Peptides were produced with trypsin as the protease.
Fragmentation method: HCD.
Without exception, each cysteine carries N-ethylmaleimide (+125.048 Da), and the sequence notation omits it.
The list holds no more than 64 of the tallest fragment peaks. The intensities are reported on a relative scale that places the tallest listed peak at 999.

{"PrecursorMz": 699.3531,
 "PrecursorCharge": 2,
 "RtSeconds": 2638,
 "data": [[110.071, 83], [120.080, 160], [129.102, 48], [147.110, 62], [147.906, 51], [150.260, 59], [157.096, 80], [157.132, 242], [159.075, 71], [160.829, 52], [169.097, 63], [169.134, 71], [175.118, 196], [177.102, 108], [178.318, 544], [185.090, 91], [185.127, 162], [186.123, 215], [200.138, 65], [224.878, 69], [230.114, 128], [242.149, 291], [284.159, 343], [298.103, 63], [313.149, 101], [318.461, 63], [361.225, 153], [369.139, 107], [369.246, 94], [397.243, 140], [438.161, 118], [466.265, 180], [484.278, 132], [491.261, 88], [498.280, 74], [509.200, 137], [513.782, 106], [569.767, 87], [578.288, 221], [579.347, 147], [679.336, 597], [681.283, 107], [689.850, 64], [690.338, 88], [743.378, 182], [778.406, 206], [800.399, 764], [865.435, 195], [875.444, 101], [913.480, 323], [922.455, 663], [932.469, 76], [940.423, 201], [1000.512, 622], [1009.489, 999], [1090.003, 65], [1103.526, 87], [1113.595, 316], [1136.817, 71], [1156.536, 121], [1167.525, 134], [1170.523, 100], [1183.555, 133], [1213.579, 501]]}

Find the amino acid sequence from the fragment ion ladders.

Since the precursor at m/z 699.3531 has charge 2+, its neutral mass is 1396.692 Da.

Take water plus a proton (19.018) as the start and read the y series from the C-terminus:
y1 175.118: +156.100 = R
y? 491.261: +316.143 = a gap (residues unknown)
y? 578.288: +87.027 = S
y? 679.336: +101.048 = T
y? 778.406: +99.070 = V
y? 865.435: +87.029 = S
y? 922.455: +57.020 = G
y? 1009.489: +87.034 = S
y? 1213.579: +204.090 = a gap that fits F + G (order open)
Final y -> MH+: 184.12 = a gap that fits A + L/I (order open)

Reading from the N-terminal end, the b series starts at a proton (1.007):
b2 185.127: +184.120 = a gap that fits A + L/I (order open)
b3 242.149: +57.022 = G

Between the cleavages of b 242.149 and y 1009.489, by the precursor mass: 147.07 = F

Partial sequence: (184.120 Da)GFSGSVTS(316.143 Da)R.

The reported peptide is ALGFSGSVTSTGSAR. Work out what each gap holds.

- AL: calculated 184.121, observed 184.120
- TGSA: calculated 316.138, observed 316.143
The whole peptide comes to 1396.695 Da, against 1396.692 measured.

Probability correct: 0.99
Marked peaks:
y11 1009.489
y10 922.455
y7 679.336
y13 1213.579
b3 242.149
a2 157.132
y6 578.288
y8 778.406
y1 175.118
y9 865.435
b2 185.127
imm. F 120.080
y5 491.261
TG internal 159.075